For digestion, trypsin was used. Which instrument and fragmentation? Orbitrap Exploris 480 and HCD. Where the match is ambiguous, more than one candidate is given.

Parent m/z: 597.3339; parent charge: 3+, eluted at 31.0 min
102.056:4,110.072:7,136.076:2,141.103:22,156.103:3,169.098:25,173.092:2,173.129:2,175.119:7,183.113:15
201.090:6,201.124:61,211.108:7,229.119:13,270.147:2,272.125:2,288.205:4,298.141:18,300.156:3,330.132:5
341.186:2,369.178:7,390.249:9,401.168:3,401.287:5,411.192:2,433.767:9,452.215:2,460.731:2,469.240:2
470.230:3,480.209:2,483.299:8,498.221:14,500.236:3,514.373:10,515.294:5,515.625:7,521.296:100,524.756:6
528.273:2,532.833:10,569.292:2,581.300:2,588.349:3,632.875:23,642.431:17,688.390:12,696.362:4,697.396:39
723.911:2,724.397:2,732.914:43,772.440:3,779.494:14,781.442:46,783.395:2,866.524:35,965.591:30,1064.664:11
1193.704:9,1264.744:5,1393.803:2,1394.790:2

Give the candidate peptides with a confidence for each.
EVPAEAEVVSHQLLLR - confident, 99%

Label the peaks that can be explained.
102.06  a1
110.07  immonium H
141.10  int(PA-CO)
169.10  int(PA)
173.09  int(AE-CO)
175.12  y1
201.09  int(AE)
201.12  a2
211.11  b2-H2O
229.12  b2
272.13  int(AEA)
288.21  y2
298.14  int(PAE)
300.16  int(AEV)
330.13  int(EAE)
369.18  int(PAEA)
390.25  y6++
401.17  int(AEAE)
401.29  y3
433.77  y7++
483.30  y8++
498.22  int(PAEAE)
514.37  y4
521.30  y14+++
532.83  y9++
588.35  y10-H2O++
632.88  y11++
642.43  y5
688.39  y12-H2O++
697.40  y12++
723.91  y13-H2O++
724.40  y13-NH3++
732.91  y13++
772.44  y14-H2O++
779.49  y6
781.44  y14++
866.52  y7
965.59  y8
1064.66  y9
1193.70  y10
1264.74  y11